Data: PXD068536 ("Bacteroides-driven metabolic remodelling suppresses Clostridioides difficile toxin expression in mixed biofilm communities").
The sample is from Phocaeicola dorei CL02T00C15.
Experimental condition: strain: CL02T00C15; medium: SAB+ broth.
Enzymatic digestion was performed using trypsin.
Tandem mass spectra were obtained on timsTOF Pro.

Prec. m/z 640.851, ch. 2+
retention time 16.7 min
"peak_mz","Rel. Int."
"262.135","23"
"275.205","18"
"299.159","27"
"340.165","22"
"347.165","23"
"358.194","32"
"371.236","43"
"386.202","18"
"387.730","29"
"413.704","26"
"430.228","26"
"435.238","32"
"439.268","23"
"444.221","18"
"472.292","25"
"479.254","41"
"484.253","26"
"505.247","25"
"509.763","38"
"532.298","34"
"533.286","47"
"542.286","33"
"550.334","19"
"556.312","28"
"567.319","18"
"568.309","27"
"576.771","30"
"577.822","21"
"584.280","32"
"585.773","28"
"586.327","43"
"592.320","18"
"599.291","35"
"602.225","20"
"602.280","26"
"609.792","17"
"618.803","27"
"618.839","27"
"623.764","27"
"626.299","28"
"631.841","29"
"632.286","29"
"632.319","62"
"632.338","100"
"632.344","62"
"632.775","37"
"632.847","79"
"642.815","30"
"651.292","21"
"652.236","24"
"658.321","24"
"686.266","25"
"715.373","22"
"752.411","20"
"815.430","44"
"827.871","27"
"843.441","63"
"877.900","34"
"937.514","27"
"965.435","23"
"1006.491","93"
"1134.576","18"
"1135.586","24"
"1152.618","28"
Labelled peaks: y2 at 275.205 | b6^2+ at 358.194 | b3 at 371.236 | b7-NH3^2+ at 413.704 | int TLTN at 430.228 | b4 at 472.292 | b5 at 586.327 | precursor-H2O^2+ at 631.841 | precursor-NH3^2+ at 632.338 | b6 at 715.373 | a7 at 815.430 | b7 at 843.441 | b8 at 1006.491 | b9 at 1134.576 | b9 M+1 at 1135.586
Ranking:
#1 RTLTNEQYKK (prob. 99%)
Chemical formula: C55H93N17O18 | Monoisotopic mass: 1279.6884 Da | Explained intensity: 30% | Bonds covered: 7 of 9 | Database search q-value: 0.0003 | Precursor neutral mass: 1279.687 Da | Stretches of unproven order: R1-L3